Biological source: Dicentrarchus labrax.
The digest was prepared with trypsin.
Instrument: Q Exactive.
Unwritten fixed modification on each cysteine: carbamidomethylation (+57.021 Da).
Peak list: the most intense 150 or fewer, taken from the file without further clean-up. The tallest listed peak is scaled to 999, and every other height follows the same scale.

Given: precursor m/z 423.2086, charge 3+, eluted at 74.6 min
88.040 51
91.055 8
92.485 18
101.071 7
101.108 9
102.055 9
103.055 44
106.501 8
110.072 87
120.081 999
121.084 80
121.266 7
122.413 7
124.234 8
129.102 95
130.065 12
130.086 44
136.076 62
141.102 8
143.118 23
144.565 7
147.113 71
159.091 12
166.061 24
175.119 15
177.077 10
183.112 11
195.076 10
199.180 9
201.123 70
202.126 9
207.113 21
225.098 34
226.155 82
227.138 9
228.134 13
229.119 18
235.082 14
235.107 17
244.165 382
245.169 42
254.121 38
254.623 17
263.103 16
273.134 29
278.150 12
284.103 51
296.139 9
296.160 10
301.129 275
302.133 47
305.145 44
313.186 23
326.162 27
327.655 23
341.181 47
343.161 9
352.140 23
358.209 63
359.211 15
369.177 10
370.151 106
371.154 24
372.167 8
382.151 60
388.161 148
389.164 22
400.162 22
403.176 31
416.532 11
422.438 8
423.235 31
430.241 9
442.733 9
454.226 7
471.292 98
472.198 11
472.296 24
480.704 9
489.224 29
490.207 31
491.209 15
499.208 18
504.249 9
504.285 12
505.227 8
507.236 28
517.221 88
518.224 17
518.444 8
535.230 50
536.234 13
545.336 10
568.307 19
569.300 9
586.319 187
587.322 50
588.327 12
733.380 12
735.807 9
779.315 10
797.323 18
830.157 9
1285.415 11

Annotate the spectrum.
147.113 = y1 +K | 244.165 = y2 +P | 358.209 = y3 +N | 471.292 = y4 +L | 586.319 = y5 +D | 733.380 = y6 +F | 301.129 = b2 +YH | 388.161 = b3 +S | 535.230 = b4 +F | 797.323 = b6 +FD | 129.102 = y1-H2O | 130.086 = y1-NH3 | 226.155 = y2-H2O | 227.138 = y2-NH3 | 341.181 = y3-NH3 | 568.307 = y5-H2O | 370.151 = b3-H2O | 517.221 = b4-H2O | 779.315 = b6-H2O | 273.134 = a2 | 507.236 = a4 | 201.123 = internal DL-CO | 207.113 = internal SF-CO | 225.098 = internal HS | 228.134 = internal LN | 229.119 = internal DL | 235.107 = internal SF | 263.103 = internal FD | 343.161 = internal DLN | 372.167 = internal HSF | 88.040 = immonium D | 101.108 = immonium K | 110.072 = immonium H | 120.081 = immonium F | 136.076 = immonium Y | 121.084 = immonium F isotope | 202.126 = internal DL-CO isotope | 245.169 = y2 isotope | 302.133 = b2 isotope | 359.211 = y3 isotope | 371.154 = b3-H2O isotope | 389.164 = b3 isotope | 472.296 = y4 isotope | 518.224 = b4-H2O isotope | 536.234 = b4 isotope | 587.322 = y5 isotope | 588.327 = y5 2nd isotope

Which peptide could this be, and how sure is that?
YHSFFDLNPK
Conf.: 0.99

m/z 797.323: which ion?
m/z 797.323 is b6: the first 6 residues (YHSFFD), charge 1+.

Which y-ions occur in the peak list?
y1, y2, y3, y4, y5 and y6.

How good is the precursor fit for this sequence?
Using the theoretical m/z of 423.2084, one obtains an error of +0.5 ppm.

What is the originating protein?
PH domain-containing protein (fermt2, A0A8C4EDD3), residues 329 to 338.